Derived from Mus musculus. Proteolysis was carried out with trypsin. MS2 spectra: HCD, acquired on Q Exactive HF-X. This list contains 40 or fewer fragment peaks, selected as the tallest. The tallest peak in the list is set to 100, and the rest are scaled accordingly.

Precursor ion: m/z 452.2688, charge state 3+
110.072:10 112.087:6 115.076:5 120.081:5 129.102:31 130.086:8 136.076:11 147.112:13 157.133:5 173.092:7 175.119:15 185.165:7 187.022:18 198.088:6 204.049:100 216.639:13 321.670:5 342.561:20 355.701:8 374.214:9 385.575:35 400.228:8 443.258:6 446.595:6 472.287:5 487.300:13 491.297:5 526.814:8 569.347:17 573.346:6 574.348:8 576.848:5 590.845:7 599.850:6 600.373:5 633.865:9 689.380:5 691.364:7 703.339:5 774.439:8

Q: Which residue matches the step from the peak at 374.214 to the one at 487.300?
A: Peak-to-peak difference 113.086; matches leucine or isoleucine (L/I), residue mass 113.084.

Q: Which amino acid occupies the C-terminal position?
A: Arginine [R].

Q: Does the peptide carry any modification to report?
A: None to report.

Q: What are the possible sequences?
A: AEERRLLLAQR (99%)

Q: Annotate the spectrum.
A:
385.575 → y9^3
342.561 → y8^3
569.347 → y9-NH3^2
175.119 → y1
487.300 → y4
633.865 → y10-NH3^2
374.214 → y3
526.814 → b9^2
173.092 → a2
590.845 → b10^2
112.087 → imm. R-NH3
446.595 → prec-NH3^3
321.670 → b5^2
491.297 → b8^2